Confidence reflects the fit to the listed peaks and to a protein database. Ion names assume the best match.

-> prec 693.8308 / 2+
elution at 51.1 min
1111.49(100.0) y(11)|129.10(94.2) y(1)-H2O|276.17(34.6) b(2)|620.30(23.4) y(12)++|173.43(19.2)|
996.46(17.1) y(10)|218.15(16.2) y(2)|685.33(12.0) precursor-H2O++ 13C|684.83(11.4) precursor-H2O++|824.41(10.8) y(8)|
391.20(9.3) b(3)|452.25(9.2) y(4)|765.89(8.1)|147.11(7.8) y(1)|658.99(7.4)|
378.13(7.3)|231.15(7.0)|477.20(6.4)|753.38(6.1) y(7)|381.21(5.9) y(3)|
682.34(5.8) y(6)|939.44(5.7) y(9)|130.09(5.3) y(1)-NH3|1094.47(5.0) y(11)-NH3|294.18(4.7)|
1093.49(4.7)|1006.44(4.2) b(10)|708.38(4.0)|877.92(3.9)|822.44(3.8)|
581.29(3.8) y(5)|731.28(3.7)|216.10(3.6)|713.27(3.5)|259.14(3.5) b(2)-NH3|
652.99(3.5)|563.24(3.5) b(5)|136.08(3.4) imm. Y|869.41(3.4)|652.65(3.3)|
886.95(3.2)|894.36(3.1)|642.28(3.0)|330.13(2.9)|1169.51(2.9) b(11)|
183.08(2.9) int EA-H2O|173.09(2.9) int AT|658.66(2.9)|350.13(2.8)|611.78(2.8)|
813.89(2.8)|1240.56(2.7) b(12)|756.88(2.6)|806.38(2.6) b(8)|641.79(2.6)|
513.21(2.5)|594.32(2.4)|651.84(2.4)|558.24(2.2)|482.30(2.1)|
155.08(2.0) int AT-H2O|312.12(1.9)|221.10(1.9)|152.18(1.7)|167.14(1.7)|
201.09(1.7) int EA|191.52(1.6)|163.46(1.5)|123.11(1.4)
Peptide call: FKDGDAATEAYAK
Estimated probability: 0.99
Mass error: +0.5 ppm
Matched intensity: 74%
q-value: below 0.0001
Order not fixed by the main ion series: none

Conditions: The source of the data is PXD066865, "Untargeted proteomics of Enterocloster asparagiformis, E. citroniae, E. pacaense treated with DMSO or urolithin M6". Anaerobic cultures treated 4 h with 50 µM urolithin M6 or DMSO; cells pelleted, PBS-washed, sonicated in Tris/NaCl lysis buffer with protease inhibitors; soluble proteins analysed by untargeted LC-MS/MS on an Orbitrap Fusion. Conditions of this sample: material: cell lysate; treatment: vehicle (DMSO); time: 4 h. Peptides were produced with trypsin as the protease. Note that the instrument was Orbitrap Fusion.